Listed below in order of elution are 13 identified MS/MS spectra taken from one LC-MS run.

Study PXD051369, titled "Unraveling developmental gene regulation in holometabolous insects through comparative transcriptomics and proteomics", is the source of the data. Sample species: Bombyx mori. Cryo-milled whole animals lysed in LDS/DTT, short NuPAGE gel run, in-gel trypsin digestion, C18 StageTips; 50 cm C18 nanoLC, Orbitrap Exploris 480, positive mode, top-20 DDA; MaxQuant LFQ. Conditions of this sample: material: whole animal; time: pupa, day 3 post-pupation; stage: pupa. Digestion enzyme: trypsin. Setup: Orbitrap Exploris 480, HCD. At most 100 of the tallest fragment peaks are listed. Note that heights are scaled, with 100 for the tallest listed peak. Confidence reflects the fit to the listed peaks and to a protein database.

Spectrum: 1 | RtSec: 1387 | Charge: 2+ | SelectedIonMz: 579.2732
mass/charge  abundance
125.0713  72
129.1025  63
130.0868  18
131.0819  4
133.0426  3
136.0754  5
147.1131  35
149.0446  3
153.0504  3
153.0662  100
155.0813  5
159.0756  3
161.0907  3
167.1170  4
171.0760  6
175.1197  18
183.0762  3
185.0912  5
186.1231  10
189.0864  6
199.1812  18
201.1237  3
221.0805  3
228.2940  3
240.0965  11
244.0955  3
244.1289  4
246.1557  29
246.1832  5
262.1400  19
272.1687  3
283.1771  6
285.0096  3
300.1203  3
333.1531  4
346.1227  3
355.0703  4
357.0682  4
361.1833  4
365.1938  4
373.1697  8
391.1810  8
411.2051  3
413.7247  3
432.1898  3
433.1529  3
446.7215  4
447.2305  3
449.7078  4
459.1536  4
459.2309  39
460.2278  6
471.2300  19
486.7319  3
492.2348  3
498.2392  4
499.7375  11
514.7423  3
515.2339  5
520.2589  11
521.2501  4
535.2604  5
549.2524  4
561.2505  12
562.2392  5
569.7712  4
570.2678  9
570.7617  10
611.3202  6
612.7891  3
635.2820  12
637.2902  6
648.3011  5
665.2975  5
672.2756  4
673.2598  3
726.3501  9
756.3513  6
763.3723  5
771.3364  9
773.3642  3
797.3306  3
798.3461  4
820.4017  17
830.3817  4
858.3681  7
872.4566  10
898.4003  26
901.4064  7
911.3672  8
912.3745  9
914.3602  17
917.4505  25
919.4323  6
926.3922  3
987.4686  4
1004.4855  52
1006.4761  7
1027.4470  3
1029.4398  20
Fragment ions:
ion	m/z
y1 +R	175.1197
y2 +A	246.1557
y3 +D	361.1833
y4 +H	498.2392
y5 +L	611.3202
y6 +D	726.3501
y8 +GD	898.4003
y8^2	449.7078
y9 +M	1029.4398
y9^2	515.2339
b4	432.1898
b8	912.3745
parent-H2O^2	570.2678
parent-NH3^2	570.7617
Likeliest peptide: KMGDDLHDAR - 99%
Mods: none; Monoisotopic mass: 1156.5295 Da; From protein: Paramyosin (100174848, B3VTP0); Taxon: Bombyx mori

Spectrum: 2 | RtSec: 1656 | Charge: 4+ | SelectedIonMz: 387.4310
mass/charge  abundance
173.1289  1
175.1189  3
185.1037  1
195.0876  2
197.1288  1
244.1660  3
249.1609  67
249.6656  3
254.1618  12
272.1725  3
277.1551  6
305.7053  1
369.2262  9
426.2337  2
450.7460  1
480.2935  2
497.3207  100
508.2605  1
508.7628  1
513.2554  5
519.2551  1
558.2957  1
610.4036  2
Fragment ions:
ion	m/z
y1 +R	175.1189
y3^2 +GH	185.1037
y5 +SG	513.2554
b2 +GH	195.0876
Likeliest peptide: GHSGSFSSSSISGGHR - 90%
Mods: none; Monoisotopic mass: 1545.6920 Da

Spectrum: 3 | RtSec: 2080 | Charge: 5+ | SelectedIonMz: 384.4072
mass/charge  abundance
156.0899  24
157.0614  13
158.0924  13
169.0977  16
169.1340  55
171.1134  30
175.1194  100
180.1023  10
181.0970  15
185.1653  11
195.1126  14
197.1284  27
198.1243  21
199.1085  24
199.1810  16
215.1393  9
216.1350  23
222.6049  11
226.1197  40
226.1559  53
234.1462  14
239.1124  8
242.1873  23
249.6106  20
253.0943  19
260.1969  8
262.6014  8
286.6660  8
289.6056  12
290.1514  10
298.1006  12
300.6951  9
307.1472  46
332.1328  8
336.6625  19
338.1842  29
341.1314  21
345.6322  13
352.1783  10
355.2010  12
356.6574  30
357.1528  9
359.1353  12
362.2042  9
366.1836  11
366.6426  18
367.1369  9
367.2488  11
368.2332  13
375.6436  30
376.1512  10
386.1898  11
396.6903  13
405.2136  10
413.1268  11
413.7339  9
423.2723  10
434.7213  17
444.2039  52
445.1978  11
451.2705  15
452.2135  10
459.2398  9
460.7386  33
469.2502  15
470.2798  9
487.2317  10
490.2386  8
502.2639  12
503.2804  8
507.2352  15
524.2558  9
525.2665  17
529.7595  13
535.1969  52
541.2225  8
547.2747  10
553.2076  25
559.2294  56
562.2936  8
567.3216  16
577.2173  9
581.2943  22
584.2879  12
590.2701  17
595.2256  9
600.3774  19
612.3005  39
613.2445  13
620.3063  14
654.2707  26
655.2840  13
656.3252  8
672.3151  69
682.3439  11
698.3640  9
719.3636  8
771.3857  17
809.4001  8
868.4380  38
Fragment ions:
ion	m/z
y2 +C(cam)K	307.1472
y3 +H	444.2039
y3^2	222.6049
y4 +D	559.2294
y5 +I	672.3151
y5^2	336.6625
y6 +V	771.3857
y6^2	386.1898
y7 +P	868.4380
y7^2	434.7213
y7^3	290.1514
y9^2 +PQ	547.2747
b2 +LK	242.1873
y4-H2O	541.2225
y5-NH3	655.2840
y8-NH3^2	490.2386
int. DHC(cam)	413.1268
int. PKPQ	451.2705
int. KPTC(cam)	487.2317
int. PTC(cam)PK	584.2879
Likeliest peptide: LKPTC(cam)PKPQPVIDHC(cam)K - 99%
Mods: carbamidomethylation on C5 and carbamidomethylation on C15; Monoisotopic mass: 1916.9965 Da; From protein: Hemocytin (P98092); Taxon: Bombyx mori

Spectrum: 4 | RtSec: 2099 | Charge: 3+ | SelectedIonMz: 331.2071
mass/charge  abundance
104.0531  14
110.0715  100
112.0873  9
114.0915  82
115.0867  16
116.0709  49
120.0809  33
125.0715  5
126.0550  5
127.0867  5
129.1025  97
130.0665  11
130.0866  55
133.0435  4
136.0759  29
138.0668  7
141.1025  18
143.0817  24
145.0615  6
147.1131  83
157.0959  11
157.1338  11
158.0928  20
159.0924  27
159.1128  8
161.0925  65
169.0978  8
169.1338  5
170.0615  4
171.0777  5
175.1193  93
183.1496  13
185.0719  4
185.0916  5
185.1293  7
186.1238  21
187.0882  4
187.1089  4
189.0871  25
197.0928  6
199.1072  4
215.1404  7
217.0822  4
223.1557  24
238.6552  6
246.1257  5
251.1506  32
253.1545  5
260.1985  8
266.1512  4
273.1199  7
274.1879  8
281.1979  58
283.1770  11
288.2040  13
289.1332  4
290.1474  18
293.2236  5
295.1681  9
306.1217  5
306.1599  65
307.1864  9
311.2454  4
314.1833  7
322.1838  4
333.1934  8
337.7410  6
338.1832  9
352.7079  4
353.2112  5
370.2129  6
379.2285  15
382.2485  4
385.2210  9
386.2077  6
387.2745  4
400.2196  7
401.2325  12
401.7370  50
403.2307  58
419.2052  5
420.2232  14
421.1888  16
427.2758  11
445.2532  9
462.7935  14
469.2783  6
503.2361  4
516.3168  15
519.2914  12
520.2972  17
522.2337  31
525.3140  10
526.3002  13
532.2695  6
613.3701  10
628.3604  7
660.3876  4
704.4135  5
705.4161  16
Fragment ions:
ion	m/z
y1 +R	175.1193
y2 +D	290.1474
y3 +I	403.2307
y4 +I	516.3168
y5 +P	613.3701
y5^2	307.1864
b2 +HL	251.1506
b4^2 +KP	238.6552
y1-NH3	158.0928
y2-NH3	273.1199
y3-H2O	385.2210
y3-NH3	386.2077
a2	223.1557
imm. H	110.0715
imm. R-NH3	112.0873
Likeliest peptide: HLKPIIDR - 99%
Mods: none; Monoisotopic mass: 990.5974 Da; From protein: Uncharacterized protein (A0A8R1WM98); Taxon: Bombyx mori

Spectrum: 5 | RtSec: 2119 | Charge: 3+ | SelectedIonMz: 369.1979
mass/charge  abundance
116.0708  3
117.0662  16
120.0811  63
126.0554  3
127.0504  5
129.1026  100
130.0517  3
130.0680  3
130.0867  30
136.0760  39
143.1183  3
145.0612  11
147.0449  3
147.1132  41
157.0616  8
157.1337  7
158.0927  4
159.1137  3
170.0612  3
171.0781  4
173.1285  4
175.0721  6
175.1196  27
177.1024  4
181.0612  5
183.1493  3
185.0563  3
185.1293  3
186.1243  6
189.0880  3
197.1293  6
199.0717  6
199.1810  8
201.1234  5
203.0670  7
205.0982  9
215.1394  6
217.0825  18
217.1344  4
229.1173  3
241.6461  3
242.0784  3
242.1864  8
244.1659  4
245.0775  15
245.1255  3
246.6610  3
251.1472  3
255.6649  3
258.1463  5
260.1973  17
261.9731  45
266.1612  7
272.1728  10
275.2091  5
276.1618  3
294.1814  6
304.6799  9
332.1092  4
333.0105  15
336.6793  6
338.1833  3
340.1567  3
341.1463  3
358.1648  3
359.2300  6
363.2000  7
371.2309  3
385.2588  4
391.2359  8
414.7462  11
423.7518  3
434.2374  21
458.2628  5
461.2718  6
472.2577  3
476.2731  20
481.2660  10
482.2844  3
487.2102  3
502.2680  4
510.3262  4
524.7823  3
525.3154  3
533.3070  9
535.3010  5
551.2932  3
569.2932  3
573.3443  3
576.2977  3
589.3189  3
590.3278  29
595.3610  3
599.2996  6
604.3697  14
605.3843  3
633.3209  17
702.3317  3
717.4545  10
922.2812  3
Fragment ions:
ion	m/z
y1 +K	147.1132
y2 +L	260.1973
y4 +SE	476.2731
y5 +K	604.3697
y6 +L	717.4545
y6^2	359.2300
y7^2 +E	423.7518
y8^2 +D	481.2660
y9^2 +S	524.7823
b2 +GS	145.0612
y1-H2O	129.1026
y1-NH3	130.0867
y2-H2O	242.1864
y3-H2O	371.2309
y4-H2O	458.2628
y7-H2O^2	414.7462
y8-H2O^2	472.2577
b2-H2O	127.0504
b3-H2O	242.0784
a2	117.0662
int. SDE	332.1092
int. DEL	358.1648
Likeliest peptide: GSDELKSELK - 99%
Mods: none; Monoisotopic mass: 1104.5663 Da; From protein: Dumpy (692894, A0A8R2QU45); Taxon: Bombyx mori

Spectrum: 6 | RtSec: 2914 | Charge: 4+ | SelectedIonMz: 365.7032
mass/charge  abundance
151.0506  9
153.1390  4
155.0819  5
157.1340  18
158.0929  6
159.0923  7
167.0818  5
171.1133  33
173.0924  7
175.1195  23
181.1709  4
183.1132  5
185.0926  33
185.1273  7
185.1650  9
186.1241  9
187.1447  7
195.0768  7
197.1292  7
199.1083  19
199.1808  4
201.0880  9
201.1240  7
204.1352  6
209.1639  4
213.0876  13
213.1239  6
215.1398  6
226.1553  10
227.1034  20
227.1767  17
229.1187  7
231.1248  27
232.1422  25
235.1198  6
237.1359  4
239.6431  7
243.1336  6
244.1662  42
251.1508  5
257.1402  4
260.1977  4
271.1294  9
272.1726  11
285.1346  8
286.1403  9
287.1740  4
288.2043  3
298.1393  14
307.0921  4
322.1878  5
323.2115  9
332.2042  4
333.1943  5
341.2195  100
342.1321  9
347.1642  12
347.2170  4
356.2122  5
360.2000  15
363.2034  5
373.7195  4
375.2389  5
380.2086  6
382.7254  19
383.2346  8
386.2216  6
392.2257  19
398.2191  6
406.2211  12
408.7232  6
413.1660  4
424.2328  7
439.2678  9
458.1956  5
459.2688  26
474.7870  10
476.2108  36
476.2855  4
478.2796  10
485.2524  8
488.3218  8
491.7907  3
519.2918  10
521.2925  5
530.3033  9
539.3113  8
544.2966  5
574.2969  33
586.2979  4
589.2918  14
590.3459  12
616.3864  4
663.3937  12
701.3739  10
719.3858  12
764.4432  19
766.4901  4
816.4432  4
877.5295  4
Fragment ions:
ion	m/z
y2 +PK	244.1662
y3 +P	341.2195
y4 +H	478.2796
y4^2	239.6431
y6 +GK	663.3937
y6^2	332.2042
y7 +T	764.4432
y7^2	382.7254
y8 +L	877.5295
y8^2	439.2678
y9^2 +A	474.7870
y10^2 +E	539.3113
y11^3 +P	392.2257
b2 +GL	171.1133
b3 +D	286.1403
b12^3	406.2211
y2-H2O	226.1553
y3-H2O	323.2115
y7-H2O^2	373.7195
y10-H2O^2	530.3033
int. TGK	287.1740
int. PEA	298.1393
int. DPE	342.1321
int. DPEA	413.1660
int. TGKH	424.2328
Likeliest peptide: GLDPEALTGKHPPK - 99%
Mods: none; Monoisotopic mass: 1458.7831 Da; From protein: Troponin T (692913, A0A8R2C620); Taxon: Bombyx mori

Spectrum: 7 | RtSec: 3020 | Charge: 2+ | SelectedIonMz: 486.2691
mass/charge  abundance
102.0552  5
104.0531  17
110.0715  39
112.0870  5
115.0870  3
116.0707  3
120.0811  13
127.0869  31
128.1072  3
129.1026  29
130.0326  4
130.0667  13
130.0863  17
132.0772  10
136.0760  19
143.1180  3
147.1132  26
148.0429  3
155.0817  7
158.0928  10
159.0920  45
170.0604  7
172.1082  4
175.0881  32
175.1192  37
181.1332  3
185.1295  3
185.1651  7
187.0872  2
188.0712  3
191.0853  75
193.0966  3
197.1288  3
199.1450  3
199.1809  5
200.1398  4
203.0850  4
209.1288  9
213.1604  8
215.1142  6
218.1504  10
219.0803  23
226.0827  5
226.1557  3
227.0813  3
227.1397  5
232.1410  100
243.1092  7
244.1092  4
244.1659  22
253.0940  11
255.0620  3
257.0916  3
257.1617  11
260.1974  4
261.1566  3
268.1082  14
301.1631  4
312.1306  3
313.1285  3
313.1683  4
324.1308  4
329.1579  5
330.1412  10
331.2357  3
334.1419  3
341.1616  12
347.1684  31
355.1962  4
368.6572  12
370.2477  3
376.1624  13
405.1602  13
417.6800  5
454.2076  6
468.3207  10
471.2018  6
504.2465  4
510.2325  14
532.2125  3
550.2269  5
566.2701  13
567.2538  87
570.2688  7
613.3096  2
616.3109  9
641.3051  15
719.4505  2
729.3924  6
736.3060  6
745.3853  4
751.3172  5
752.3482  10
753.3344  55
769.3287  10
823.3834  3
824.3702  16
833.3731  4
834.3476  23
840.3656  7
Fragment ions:
ion	m/z
y1 +K	147.1132
y2 +A	218.1504
y3 +L	331.2357
y7	719.4505
b2 +HD	253.0940
b3 +A	324.1308
b4 +F	471.2018
b5 +V	570.2688
b6 +A	641.3051
y1-H2O	129.1026
y1-NH3	130.0863
y2-H2O	200.1398
a6	613.3096
imm. H	110.0715
imm. F	120.0811
Likeliest peptide: HDAFVALAK - 90%
Mods: none; Monoisotopic mass: 970.5236 Da; From protein: Endoplasmic reticulum resident protein 29 (A0A8R1WIC2); Taxon: Bombyx mori

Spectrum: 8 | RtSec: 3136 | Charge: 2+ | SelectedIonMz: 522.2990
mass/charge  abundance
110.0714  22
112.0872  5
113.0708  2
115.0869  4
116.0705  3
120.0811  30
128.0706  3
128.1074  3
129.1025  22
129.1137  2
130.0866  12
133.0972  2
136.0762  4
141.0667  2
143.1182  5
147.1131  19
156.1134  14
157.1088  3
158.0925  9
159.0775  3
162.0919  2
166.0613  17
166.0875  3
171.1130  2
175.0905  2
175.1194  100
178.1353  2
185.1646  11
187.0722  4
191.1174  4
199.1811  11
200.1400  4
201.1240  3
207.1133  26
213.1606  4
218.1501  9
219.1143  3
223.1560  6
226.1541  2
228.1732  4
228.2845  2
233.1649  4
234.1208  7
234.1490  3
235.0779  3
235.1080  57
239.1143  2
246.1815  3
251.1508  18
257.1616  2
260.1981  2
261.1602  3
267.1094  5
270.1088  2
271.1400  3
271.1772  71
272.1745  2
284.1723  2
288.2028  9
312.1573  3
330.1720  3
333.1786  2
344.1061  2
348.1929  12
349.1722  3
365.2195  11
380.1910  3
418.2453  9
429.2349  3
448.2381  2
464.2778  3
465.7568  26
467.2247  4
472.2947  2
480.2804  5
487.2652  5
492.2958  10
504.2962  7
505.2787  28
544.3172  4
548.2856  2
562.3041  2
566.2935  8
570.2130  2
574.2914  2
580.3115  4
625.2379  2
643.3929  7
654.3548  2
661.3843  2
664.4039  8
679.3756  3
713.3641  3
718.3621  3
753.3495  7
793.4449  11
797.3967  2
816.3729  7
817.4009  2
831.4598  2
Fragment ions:
ion	m/z
y1 +K	147.1131
y2 +A	218.1501
y3 +F	365.2195
y6 +SLV	664.4039
y7 +E	793.4449
y8^2 +H	465.7568
b2 +IH	251.1508
b3 +E	380.1910
b4 +S	467.2247
b5 +L	580.3115
b6 +V	679.3756
y1-H2O	129.1025
y1-NH3	130.0866
y2-H2O	200.1400
y2-NH3	201.1240
y3-NH3	348.1929
b5-H2O	562.3041
a2	223.1560
int. ESLV	429.2349
imm. H	110.0714
imm. F	120.0811
Likeliest peptide: IHESLVFAK - 99%
Mods: none; Monoisotopic mass: 1042.5811 Da

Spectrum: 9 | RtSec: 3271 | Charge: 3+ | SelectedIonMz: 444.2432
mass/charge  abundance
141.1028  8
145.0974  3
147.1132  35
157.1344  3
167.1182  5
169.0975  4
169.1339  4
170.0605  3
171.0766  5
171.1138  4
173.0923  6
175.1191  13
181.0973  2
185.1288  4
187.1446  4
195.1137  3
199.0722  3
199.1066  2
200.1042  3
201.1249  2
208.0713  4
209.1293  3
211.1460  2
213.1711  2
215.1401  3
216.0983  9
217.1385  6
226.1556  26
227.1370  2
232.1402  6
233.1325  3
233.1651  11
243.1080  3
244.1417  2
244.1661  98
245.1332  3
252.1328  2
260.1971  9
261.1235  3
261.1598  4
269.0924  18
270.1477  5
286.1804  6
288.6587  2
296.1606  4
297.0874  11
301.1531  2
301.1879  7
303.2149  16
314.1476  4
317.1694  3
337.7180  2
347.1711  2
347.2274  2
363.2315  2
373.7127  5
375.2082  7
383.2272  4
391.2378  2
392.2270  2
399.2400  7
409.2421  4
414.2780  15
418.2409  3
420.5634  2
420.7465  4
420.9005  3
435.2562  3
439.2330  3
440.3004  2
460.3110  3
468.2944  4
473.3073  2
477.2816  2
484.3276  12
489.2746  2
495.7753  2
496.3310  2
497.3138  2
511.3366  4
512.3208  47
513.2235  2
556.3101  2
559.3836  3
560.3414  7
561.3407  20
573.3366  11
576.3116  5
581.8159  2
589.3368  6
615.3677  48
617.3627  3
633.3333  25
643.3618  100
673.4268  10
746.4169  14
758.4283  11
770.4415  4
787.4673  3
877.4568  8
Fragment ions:
ion	m/z
y1 +R	175.1191
y2 +K	303.2149
y3 +D	418.2409
y4 +A	489.2746
y5 +S	576.3116
y5^2	288.6587
y6 +G	633.3333
y6^2	317.1694
y7 +L	746.4169
y7^2	373.7127
y8 +M	877.4568
y8^2	439.2330
y9^2 +L	495.7753
y11^2 +TA	581.8159
y12^3 +P	420.5634
b2 +AP	169.0975
b3 +T	270.1477
b3-H2O	252.1328
a2	141.1028
y12^3 iso1	420.9005
Likeliest peptide: APTALMLGSADKR - 90%
Mods: none; Monoisotopic mass: 1329.7075 Da

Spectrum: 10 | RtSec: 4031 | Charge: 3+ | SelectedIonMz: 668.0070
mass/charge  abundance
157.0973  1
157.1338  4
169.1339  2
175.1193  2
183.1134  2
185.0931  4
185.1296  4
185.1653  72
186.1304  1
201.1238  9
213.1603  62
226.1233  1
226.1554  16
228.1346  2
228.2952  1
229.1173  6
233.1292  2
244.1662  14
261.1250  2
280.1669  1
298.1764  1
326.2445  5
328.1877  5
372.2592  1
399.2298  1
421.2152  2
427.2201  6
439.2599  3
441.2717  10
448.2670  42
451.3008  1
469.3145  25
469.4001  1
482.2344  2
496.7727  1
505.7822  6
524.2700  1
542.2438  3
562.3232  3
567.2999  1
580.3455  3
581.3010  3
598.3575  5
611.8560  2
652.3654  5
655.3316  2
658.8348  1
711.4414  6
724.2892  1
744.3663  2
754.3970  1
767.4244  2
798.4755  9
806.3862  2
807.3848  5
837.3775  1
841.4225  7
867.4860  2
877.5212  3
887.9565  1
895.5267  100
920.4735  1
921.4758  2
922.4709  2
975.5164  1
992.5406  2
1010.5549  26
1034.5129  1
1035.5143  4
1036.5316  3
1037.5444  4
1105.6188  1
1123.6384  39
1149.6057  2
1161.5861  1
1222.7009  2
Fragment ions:
ion	m/z
y1 +R	175.1193
y4 +YGS	482.2344
y5 +V	581.3010
y6 +Y	744.3663
y7 +P	841.4225
y7^2	421.2152
y9 +PV	1037.5444
b2 +DL	229.1173
b6	724.2892
b7 +I	837.3775
b10 +KPV	1161.5861
y8-H2O	922.4709
a2	201.1238
Likeliest peptide: DLEDNHIKPVPYVYGSR - 90%
Mods: none; Monoisotopic mass: 2000.9956 Da; From protein: Glucose-6-phosphate 1-dehydrogenase (101746394, A0A8R2AV25); Taxon: Bombyx mori

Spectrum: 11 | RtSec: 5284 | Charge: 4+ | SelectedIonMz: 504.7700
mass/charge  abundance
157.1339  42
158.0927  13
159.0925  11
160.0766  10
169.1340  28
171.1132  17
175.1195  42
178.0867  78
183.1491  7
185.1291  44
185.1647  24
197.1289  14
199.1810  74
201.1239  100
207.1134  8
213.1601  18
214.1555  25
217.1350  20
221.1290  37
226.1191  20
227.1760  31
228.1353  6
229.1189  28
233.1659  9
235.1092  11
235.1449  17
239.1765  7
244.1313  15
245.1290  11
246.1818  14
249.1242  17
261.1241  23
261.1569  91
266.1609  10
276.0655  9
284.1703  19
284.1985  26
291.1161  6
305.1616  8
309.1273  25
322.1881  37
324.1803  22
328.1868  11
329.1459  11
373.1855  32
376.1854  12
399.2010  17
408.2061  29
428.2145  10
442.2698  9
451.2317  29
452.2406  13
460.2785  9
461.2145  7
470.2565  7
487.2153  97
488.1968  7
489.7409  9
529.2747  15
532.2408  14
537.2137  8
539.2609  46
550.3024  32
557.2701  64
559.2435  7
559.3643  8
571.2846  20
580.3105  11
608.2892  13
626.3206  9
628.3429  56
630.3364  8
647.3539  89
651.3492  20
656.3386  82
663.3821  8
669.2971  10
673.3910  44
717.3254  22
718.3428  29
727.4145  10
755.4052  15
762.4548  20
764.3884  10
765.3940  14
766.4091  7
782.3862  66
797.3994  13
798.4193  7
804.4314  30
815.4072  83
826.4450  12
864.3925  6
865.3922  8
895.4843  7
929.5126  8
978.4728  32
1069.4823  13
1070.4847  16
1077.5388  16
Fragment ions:
ion	m/z
y2 +HK	284.1703
y3 +D	399.2010
y5 +TA	571.2846
y7 +PF	815.4072
y7^2	408.2061
y8 +Y	978.4728
y8^2	489.7409
y9 +V	1077.5388
b3 +RSE	373.1855
b5 +PS	557.2701
b6 +V	656.3386
b7 +V	755.4052
b8 +A	826.4450
y2-H2O	266.1609
y7-H2O	797.3994
b5-H2O	539.2609
a5	529.2747
a6	628.3429
a7	727.4145
int. VAI	284.1985
int. PFTAD	532.2408
int. PFTADH	669.2971
Likeliest peptide: RSEPSVVAIVYPFTADHK - 99%
Mods: none; Monoisotopic mass: 2015.0476 Da; From protein: ATP-citrate synthase (A0A8R2R5N8); Taxon: Bombyx mori

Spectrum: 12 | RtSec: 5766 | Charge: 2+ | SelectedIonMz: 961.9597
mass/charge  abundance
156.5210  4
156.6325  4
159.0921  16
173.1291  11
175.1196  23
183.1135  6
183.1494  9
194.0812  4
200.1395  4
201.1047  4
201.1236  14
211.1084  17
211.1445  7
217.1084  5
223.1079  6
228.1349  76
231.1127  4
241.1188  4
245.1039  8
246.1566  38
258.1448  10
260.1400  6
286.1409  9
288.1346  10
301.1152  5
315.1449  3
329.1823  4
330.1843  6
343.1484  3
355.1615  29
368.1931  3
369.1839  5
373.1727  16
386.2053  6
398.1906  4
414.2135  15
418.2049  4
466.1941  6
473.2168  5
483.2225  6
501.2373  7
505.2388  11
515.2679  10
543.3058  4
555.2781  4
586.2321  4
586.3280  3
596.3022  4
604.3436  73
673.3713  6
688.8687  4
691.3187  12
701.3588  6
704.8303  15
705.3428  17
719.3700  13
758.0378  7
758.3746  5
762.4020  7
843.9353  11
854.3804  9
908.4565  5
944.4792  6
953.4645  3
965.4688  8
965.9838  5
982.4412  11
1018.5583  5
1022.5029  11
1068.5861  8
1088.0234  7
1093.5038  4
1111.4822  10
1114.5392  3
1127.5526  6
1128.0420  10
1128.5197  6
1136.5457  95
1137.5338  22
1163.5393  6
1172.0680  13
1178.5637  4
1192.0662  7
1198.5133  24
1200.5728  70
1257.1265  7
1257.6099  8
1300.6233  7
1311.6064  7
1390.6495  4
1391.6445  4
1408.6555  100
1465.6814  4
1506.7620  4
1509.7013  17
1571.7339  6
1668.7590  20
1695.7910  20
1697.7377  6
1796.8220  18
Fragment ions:
ion	m/z
y1 +R	175.1196
y2 +A	246.1566
y4 +GD	418.2049
y5 +S	505.2388
y6 +W	691.3187
y7 +Y	854.3804
y8 +Q	982.4412
y9 +E	1111.4822
y10 +S	1198.5133
y11 +L	1311.6064
y12 +P	1408.6555
y12^2	704.8303
y13 +T	1509.7013
y14 +W	1695.7910
b2 +VQ	228.1349
b3 +W	414.2135
b4 +T	515.2679
y12-H2O	1390.6495
b2-NH3	211.1084
a2	200.1395
int. PLSEQ	555.2781
imm. W	159.0921
y12-H2O iso1	1391.6445
Likeliest peptide: VQWTPLSEQYWSGDAR - 99%
Mods: none; Monoisotopic mass: 1921.8959 Da

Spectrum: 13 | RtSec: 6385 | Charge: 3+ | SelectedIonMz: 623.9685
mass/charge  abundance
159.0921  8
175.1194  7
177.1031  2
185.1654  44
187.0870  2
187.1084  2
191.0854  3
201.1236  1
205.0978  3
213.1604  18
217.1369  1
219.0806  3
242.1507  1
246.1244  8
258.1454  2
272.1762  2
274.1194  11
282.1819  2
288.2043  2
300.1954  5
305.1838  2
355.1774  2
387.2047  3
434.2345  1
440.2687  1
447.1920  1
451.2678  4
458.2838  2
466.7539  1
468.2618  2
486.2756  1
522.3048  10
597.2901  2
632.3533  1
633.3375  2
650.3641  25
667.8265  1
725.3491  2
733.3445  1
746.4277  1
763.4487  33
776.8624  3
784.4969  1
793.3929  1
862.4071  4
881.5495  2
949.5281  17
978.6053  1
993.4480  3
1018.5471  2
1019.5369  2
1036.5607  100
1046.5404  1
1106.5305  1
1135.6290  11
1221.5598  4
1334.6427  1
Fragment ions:
ion	m/z
y3 +GTK	305.1838
y5 +YE	597.2901
y6 +Q	725.3491
y7 +H	862.4071
y8 +M	993.4480
y9 +L	1106.5305
y10 +D	1221.5598
y11 +I	1334.6427
y11^2	667.8265
y12^2 +M	733.3445
y13^2 +S	776.8624
b2 +FG	205.0978
b2-H2O	187.0870
b4-H2O	387.2047
a2	177.1031
Likeliest peptide: FGISMIDLMHQYEGTK - 90%
Mods: none; Monoisotopic mass: 1868.8801 Da; From protein: Aminopeptidase N-13 (101736877, I3VR84); Taxon: Bombyx mori
Apparently also in the isolation window: IVSWLQAYIR [z=2] - y1 175.1194, b2 213.1604, y2 288.2043, y3 451.2678, b4 486.2756, y4 522.3048, y5 650.3641, y6 763.4487, y7 949.5281, y8 1036.5607, y9 1135.6290